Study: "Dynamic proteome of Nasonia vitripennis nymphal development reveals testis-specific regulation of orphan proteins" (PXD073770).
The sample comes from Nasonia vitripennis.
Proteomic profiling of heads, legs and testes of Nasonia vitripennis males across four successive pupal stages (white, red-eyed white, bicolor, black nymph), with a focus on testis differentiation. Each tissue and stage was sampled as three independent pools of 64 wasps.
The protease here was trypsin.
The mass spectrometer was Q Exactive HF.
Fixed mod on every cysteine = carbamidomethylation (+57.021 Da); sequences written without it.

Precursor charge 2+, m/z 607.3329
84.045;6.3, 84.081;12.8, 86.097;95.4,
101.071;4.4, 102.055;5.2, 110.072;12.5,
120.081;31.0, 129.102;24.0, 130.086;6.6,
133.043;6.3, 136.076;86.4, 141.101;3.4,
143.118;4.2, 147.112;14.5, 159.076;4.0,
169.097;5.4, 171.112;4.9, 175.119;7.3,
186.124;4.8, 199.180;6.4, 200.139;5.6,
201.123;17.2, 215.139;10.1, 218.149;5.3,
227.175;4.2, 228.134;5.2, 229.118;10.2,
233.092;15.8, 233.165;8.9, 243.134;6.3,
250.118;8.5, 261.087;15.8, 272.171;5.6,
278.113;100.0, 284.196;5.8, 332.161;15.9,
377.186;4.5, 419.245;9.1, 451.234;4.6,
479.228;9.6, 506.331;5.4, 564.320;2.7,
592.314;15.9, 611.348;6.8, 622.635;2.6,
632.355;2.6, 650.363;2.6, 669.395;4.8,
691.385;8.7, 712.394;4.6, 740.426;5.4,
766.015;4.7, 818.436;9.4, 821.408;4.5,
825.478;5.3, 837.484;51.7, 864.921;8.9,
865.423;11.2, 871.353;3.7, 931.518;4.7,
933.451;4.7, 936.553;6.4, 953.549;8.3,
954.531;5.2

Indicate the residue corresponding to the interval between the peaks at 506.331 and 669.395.
Subtraction gives 163.064, which matches the residue mass of tyrosine (Y) (163.063).

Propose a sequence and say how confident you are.
YNVPAYFLVK - confident

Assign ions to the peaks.
  84.081 immonium K-NH3
  86.097 immonium L/I
  120.081 immonium F
  129.102 y1-H2O
  130.086 y1-NH3
  136.076 immonium Y
  141.101 internal-PA-CO
  147.112 y1
  169.097 internal-PA
  250.118 a2
  261.087 b2-NH3
  278.113 b2
  332.161 internal-PAY
  377.186 b3
  419.245 y7 2+
  479.228 internal-PAYF
  506.331 y4
  592.314 internal-PAYFL
  669.395 y5
  740.426 y6
  837.484 y7
  936.553 y8